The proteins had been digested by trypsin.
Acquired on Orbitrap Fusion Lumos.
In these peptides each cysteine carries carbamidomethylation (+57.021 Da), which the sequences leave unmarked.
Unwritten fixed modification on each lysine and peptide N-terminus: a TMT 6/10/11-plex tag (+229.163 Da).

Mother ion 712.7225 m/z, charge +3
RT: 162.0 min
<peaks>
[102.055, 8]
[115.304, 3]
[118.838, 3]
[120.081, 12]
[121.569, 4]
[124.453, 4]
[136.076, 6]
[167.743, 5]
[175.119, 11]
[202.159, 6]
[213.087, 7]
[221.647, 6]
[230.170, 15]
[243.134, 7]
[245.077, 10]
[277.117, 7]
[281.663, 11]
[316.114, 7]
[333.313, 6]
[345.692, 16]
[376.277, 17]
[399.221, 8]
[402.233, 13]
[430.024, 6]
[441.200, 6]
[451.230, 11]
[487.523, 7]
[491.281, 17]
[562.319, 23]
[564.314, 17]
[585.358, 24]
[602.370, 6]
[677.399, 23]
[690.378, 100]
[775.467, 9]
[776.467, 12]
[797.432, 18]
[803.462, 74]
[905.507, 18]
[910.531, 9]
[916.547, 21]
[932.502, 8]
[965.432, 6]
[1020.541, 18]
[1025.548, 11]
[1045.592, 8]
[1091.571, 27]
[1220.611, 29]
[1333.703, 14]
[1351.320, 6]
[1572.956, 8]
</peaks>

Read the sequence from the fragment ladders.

Precursor record: m/z 712.7225 | charge 3+ | neutral mass 2135.146 Da.

y ions read from the C-terminal end; the starting point is water plus a proton (19.018):
y1 175.119: +156.101 = R
y3 451.230: +276.111 = tentatively E + F, order unknown
y4 564.314: +113.084 = L/I
y5 677.399: +113.085 = L/I
y6 776.467: +99.068 = V
y7 905.507: +129.040 = E
y8 1020.541: +115.034 = D
y9 1091.571: +71.030 = A
y10 1220.611: +129.040 = E
y11 1333.703: +113.092 = L/I
What remains between the final y ion and the whole peptide (MH+)? 802.45 = unidentified residues

b ions, from the N-terminus, starting at a proton (1.007):
b2 491.281: +490.274 = tentatively F + N, after taking off the terminal +229.16, order unknown
b3 562.319: +71.038 = A
b4 690.378: +128.059 = Q
b5 803.462: +113.084 = L/I
b6 916.547: +113.085 = L/I
b7 1045.592: +129.045 = E

Partial sequence: <gap 490.274>AQLLEADEVLL<gap 276.111>R. L stands for leucine or isoleucine, which have the same mass.

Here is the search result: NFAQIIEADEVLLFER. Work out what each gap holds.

- (tmt)-NF: calculated 490.274, observed 490.274
- FE: calculated 276.111, observed 276.111
Whole peptide: calculated 2135.147 Da, measured 2135.146.

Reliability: 99%
Fragment annotation: y1 = 175.119, y3 = 451.230, y4 = 564.314, y5 = 677.399, y6 = 776.467, y7 = 905.507, y8 = 1020.541, y9 = 1091.571, y10 = 1220.611, y11 = 1333.703, b2 = 491.281, b3 = 562.319, b4 = 690.378, b5 = 803.462, b6 = 916.547, b7 = 1045.592, a5 = 775.467, internal IE = 243.134, internal DE = 245.077, internal FE = 277.117, internal EAD = 316.114, E immonium = 102.055, F immonium = 120.081, tag ion = 230.170